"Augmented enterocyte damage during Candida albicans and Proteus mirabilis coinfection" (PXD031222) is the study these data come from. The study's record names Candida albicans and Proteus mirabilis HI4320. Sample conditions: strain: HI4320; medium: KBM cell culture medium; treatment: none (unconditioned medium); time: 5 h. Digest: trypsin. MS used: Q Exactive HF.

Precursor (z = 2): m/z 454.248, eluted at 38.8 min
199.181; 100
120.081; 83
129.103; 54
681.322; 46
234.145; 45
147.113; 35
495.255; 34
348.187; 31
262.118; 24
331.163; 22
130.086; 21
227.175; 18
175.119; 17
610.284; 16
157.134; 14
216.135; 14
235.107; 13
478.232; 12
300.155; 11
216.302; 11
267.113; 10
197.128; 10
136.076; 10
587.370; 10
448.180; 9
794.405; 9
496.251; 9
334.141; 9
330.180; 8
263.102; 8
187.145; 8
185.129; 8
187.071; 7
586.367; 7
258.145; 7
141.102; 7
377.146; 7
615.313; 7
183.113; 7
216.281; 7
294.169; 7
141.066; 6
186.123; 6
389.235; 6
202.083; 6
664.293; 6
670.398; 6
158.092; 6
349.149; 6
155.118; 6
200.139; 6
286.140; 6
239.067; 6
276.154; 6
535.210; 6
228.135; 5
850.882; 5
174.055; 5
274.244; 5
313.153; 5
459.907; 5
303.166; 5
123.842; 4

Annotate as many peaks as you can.
a2 at 199.181 | immonium F at 120.081 | y1-H2O at 129.103 | y6 at 681.322 | y2 at 234.145 | y1 at 147.113 | y4 at 495.255 | y3 at 348.187 | FN internal at 262.118 | y3-NH3 at 331.163 | y1-NH3 at 130.086 | b2 at 227.175 | y5 at 610.284 | LA-CO internal at 157.134 | y2-H2O at 216.135 | DF-CO internal at 235.107 | y4-NH3 at 478.232 | LAD internal at 300.155 | ADFN internal at 448.180 | y7 at 794.405 | ADF internal at 334.141 | y3-H2O at 330.180 | DF internal at 263.102 | LA internal at 185.129 | AD internal at 187.071 | DFN internal at 377.146 | NS internal at 202.083 | y6-NH3 at 664.293 | FNS internal at 349.149

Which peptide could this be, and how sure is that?
LLADFNSK [99%]

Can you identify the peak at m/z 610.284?
The peak at m/z 610.284 is assigned to y5, which represents the last 5 residues (DFNSK), charge 1+.

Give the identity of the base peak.
m/z 199.181 is due to a2, that is, the first 2 residues (LL), charge 1+, minus CO.

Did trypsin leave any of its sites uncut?
There are none.

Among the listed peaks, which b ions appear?
b2.